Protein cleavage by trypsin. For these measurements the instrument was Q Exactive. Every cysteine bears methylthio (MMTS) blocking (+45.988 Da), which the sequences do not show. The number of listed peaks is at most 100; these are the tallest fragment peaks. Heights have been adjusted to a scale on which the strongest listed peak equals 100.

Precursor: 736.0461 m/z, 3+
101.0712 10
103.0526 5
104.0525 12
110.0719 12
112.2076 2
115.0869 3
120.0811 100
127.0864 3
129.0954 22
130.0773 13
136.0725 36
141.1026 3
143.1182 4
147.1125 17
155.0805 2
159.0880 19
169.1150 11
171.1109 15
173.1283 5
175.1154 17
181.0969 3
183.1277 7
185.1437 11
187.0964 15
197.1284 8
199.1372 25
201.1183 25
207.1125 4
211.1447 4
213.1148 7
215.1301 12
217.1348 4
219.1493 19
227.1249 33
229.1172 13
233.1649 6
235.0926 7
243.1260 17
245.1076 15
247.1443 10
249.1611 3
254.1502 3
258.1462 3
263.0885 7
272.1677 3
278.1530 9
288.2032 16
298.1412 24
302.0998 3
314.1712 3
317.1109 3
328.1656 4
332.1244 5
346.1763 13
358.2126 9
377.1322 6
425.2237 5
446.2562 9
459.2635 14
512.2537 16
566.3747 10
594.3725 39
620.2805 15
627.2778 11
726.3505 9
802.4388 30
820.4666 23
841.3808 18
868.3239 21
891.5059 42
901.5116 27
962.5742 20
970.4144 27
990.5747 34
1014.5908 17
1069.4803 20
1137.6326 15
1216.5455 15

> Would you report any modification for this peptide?
Negative.

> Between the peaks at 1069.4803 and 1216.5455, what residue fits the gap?
The match is phenylalanine (F): gap 147.0652, residue mass 147.0684.

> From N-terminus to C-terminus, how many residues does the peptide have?
Residues: 20.

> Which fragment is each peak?
104.0525: immonium M, 120.0811: immonium F, 147.1125: y1, 213.1148: y3²⁺, 278.1530: y2, 298.1412: int(PEA), 425.2237: y3, 446.2562: b9²⁺, 512.2537: y4, 566.3747: a6, 594.3725: b6, 627.2778: y5, 726.3505: y6, 820.4666: b8, 841.3808: y7, 891.5059: b9, 962.5742: a10, 970.4144: y8, 990.5747: b10, 1069.4803: y9, 1137.6326: b11, 1216.5455: y10

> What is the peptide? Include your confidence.
* RGPLGIPEAVFVEDVDSFMK - 99%

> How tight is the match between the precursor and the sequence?
Calculation gives m/z 736.0453, hence an error of +1.1 ppm.